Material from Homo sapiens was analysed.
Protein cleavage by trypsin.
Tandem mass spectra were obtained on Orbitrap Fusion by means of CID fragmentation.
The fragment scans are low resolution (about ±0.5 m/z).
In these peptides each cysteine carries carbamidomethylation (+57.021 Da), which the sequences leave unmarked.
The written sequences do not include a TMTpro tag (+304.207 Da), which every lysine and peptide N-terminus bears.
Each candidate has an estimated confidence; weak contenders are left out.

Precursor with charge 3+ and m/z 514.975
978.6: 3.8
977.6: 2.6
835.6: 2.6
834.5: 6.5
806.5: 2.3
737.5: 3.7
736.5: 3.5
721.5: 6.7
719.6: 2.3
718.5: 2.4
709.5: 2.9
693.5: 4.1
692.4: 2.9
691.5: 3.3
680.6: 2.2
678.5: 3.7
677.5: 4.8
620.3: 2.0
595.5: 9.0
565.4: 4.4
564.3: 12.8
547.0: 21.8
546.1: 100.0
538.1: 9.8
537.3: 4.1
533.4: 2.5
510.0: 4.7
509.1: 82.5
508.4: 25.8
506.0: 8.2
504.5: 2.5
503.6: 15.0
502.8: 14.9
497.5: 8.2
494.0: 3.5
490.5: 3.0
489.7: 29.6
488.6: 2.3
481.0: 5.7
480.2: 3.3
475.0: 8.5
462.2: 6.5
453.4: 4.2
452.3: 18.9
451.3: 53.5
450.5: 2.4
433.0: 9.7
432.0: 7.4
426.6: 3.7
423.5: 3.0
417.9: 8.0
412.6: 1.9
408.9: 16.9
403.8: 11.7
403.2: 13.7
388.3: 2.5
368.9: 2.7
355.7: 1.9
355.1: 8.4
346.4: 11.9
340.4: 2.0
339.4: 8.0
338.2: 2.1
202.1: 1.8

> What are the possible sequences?
DISTLNSGK
Posterior probability: 85%
Other contenders: M(ox)LNGAGLDK 10%
Another sequence also explains some of the peaks.

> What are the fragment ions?
346.4 is y4-H2O^2+ | 355.1 is y4^2+ | 408.9 is b5-H2O^2+ | 417.9 is b5^2+ | 451.3 is y1 | 452.3 is y1 isotope | 475.0 is b6^2+ | 506.0 is y7^2+ | 508.4 is y2 | 509.1 is precursor-H2O^3+ | 533.4 is b2 | 538.1 is b8-H2O^2+ | 595.5 is y3 | 620.3 is b3 | 709.5 is y4 | 721.5 is b4 | 834.5 is b5 | 835.6 is b5 isotope

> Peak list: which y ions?
y1, y2, y3, y4 and y7.

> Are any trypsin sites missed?
There are none.

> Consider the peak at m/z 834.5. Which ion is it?
m/z 834.5 is assigned as b5, that is, the first 5 residues (DISTL), charge 1+.

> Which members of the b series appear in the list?
b2, b3, b4, b5 and b6.